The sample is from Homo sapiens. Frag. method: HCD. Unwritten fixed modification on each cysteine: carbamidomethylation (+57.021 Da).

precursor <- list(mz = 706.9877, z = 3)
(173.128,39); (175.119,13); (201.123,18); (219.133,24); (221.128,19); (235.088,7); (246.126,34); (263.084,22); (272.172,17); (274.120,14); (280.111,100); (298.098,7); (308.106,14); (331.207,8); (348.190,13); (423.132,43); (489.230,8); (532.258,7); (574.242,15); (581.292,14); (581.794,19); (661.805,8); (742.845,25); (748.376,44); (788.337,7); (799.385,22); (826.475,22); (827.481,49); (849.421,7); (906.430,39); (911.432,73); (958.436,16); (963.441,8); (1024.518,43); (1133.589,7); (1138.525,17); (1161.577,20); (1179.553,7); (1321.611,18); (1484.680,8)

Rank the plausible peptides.
CFDVLYCHLYGYQQPR - 99%

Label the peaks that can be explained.
175.119 is y1 | 272.172 is y2 | 748.376 is y6 | 911.432 is y7 | 1024.518 is y8 | 1161.577 is y9 | 581.292 is y9^2+ | 1321.611 is y10 | 1484.680 is y11 | 742.845 is y11^2+ | 799.385 is y12^2+ | 906.430 is y14^2+ | 308.106 is b2 | 423.132 is b3 | 280.111 is a2 | 298.098 is CH internal | 574.242 is LYCH internal | 581.794 is y9^2+ iso1

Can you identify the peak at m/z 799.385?
The signal at m/z 799.385 corresponds to y12^2+, namely the last 12 residues (LYCHLYGYQQPR), charge 2+.

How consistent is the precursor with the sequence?
We calculate m/z 706.9890, so the error is -1.8 ppm.